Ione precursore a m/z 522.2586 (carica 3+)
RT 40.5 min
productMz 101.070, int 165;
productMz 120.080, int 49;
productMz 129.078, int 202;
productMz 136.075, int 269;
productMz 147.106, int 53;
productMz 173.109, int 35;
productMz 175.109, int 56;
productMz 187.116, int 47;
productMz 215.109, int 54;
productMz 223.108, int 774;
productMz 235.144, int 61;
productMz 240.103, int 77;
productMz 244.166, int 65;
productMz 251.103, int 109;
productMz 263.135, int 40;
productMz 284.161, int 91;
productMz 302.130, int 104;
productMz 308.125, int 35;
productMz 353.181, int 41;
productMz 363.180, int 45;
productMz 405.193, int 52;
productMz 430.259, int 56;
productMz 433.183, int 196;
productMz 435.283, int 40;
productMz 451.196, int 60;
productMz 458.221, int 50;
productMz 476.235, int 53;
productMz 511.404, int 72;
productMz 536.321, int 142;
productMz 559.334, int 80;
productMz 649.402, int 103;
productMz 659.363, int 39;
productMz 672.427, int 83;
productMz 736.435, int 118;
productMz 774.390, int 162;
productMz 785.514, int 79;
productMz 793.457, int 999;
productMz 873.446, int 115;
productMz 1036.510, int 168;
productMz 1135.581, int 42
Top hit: GASDVVYVDVFEHK
Confidence in the match: favoured, 80%
Precursor neutral mass: 1563.754 Da
Ion assignments: 136.075 imm Y, 1036.510 y8, 101.070 a2, 774.390 y6, 873.446 y7, 120.080 imm F, 1135.581 y9, 659.363 y5

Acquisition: The protease used was trypsin.